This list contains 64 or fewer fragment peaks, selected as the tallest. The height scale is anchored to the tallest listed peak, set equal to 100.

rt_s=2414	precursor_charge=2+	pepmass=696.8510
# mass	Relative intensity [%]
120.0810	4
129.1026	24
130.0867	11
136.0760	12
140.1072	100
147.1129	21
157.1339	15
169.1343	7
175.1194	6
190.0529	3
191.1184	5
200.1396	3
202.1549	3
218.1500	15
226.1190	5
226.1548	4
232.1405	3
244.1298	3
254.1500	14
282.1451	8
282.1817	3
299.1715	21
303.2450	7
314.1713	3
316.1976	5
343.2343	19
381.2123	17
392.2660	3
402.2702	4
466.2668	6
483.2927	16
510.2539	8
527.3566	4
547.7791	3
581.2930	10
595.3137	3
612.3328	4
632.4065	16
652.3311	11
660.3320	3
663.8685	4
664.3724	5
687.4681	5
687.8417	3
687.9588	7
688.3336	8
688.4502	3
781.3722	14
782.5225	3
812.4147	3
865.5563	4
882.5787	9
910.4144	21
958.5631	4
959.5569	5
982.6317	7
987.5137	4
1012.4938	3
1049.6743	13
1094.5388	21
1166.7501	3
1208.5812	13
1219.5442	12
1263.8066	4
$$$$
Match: K(+56.03)NK(+56.03)EEAAEYAK, probability 70% or (+56.03)-KNK(+56.03)EEAAEYAK, probability 20%
Organism: Homo sapiens; Neutral mass: 1391.687 Da
Fragment matches under the best match: 129.1026 y1-H2O | 130.0867 y1-NH3 | 136.0760 immonium Y | 147.1129 y1 | 157.1339 a1 | 200.1396 y2-H2O | 218.1500 y2 | 282.1451 b2-NH3 | 299.1715 b2 | 314.1713 K(+56.03)E internal | 381.2123 y3 | 466.2668 b3-NH3 | 483.2927 b3 | 510.2539 y4 | 581.2930 y5 | 595.3137 b4-NH3 | 612.3328 b4 | 652.3311 y6 | 781.3722 y7 | 812.4147 b6 | 910.4144 y8 | 1012.4938 b8 | 1094.5388 y9 | 1208.5812 y10

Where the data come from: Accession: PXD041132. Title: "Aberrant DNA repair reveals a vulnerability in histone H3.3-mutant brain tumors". The sample was prepared from Homo sapiens. Experimental condition: strain: U2OS; material: cells (histone gel bands from total extract). enzyme=trypsin. Fragmentation by HCD; spectra measured on Q Exactive HF.